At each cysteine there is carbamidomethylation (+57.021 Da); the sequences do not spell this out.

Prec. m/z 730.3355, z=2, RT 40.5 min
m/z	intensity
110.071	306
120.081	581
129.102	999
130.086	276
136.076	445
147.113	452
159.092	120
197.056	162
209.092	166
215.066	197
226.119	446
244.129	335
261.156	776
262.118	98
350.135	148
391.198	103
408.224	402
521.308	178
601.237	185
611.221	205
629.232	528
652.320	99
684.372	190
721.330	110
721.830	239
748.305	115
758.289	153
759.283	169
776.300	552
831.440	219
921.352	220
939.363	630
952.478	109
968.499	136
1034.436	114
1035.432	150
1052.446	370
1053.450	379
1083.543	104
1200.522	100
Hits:
  (ac)-DGYNHFYLFNK: 0.85
Chemical formula: C70H90N16O19; Calculated monoisotopic mass: 1458.6568 Da; Precursor mass error: -0.3 ppm; Bond coverage: 8 of 10; Residues whose order the peaks leave open: D1-G2, Y3-N4
Identified fragments:
ion	m/z
imm. H	110.07
imm. F	120.08
y1-H2O	129.10
y1-NH3	130.09
imm. Y	136.08
y1	147.11
b2-H2O	197.06
b2	215.07
y2-NH3	244.13
y2	261.16
internal FN	262.12
a3	350.14
y3-NH3	391.20
y3	408.22
y4	521.31
a5	601.24
b5-H2O	611.22
b5	629.23
y5	684.37
parent-H2O++	721.33
a6	748.31
b6-H2O	758.29
b6	776.30
y6	831.44
b7-H2O	921.35
b7	939.36
y7	968.50
b8-H2O	1034.44
b8	1052.45
b8 isotope	1053.45

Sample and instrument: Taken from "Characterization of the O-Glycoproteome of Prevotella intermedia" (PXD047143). The sample under study is from Prevotella intermedia ATCC 25611 = DSM 20706. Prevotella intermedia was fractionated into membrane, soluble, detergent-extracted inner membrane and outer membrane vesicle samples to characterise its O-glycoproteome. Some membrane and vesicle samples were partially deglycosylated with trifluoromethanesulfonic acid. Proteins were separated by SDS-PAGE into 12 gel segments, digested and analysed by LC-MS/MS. Experimental condition: strain: ATCC 25611. Enzyme used for proteolysis: trypsin. These spectra were measured on Orbitrap Fusion Lumos.